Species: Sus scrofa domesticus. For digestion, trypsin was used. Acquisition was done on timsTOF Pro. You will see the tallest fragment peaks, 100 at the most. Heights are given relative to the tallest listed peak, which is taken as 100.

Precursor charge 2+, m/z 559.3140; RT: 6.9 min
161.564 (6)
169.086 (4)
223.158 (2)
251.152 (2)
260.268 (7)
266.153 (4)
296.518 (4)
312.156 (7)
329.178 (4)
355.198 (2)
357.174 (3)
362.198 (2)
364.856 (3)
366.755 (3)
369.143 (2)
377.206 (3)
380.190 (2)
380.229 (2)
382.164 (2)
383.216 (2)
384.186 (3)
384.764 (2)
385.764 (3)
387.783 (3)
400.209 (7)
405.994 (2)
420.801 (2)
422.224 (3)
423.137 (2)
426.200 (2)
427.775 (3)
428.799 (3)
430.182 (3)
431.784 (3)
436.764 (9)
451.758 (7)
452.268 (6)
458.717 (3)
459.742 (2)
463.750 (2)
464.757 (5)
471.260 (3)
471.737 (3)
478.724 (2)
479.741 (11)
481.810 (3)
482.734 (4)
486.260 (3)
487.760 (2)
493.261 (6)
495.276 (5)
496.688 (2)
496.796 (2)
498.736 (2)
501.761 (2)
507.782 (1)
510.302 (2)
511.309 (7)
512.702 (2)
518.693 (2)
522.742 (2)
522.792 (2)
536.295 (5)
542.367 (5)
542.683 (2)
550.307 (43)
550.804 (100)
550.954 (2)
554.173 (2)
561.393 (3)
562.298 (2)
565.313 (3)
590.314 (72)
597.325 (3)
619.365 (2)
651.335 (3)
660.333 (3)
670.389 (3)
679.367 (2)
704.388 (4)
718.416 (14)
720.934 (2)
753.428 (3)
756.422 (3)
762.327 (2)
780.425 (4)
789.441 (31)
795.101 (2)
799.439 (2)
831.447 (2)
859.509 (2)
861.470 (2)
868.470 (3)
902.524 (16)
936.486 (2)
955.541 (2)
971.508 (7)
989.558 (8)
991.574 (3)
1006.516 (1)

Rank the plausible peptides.
QSIAKPATSSK [secure, 99%]

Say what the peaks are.
312.156 b_3-NH3 | 329.178 b_3 | 357.174 internal PATS | 422.224 y_4 | 486.260 b_10(2+) | 493.261 y_5 | 495.276 y_10(2+) | 510.302 b_5-H2O | 550.307 p-H2O(2+) | 550.804 p-NH3(2+) | 590.314 y_6 | 679.367 b_7-NH3 | 718.416 y_7 | 780.425 b_8-NH3 | 789.441 y_8 | 902.524 y_9 | 971.508 b_10 | 989.558 y_10

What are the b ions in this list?
b3 and b10.

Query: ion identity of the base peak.
It is p-NH3(2+) at m/z 550.804: the whole peptide after loss of ammonia.